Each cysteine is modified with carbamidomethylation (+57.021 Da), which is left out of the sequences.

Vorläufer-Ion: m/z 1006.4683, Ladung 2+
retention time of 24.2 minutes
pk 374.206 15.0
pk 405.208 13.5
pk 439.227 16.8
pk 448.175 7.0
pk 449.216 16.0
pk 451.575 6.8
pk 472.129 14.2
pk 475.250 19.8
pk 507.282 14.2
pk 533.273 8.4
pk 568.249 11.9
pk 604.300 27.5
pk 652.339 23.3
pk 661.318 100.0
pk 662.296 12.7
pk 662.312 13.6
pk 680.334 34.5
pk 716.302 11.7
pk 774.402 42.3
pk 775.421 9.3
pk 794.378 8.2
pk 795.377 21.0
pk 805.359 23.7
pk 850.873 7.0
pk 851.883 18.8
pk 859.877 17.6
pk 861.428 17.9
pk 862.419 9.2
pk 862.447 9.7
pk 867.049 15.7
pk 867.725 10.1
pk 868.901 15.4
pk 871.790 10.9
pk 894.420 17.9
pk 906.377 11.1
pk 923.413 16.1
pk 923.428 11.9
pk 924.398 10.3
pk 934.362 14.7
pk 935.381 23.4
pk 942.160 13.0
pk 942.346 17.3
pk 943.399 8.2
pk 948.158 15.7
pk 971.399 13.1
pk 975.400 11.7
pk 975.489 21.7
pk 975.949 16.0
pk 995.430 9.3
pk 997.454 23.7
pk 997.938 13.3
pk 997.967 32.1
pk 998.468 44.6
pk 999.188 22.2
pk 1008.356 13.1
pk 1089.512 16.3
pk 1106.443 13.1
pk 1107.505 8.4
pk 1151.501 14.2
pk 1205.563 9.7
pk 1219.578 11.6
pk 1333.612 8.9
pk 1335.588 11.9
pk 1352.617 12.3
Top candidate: LYQQFNENNSIGETQAR
Probability: 0.99
Formula: C85H130N26O31
Mass error: -8.7 ppm
Measured neutral mass: 2010.922 Da
Order not fixed by the main ion series: L1-Q3, Q15-R17
Identified fragments:
374.206 y(3)
475.250 y(4)
604.300 y(5)
661.318 y(6)
774.402 y(7)
861.428 y(8)
975.489 y(9)
1089.512 y(10)
405.208 b(3)
533.273 b(4)
680.334 b(5)
794.378 b(6)
923.428 b(7)
1151.501 b(9)
795.377 y(14)-H2O++
859.877 y(15)-NH3++
662.312 b(5)-H2O
906.377 b(7)-NH3
1333.612 b(11)-H2O
652.339 a(5)
997.454 prec-H2O++
997.967 prec-NH3++
998.468 prec-NH3++ isotope

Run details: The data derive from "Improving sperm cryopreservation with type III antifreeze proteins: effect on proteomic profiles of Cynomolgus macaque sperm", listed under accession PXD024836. Recorded for this sample: organism: Macaca fascicularis; material: sperm. Digestion was done with trypsin. Recorded on timsTOF Pro.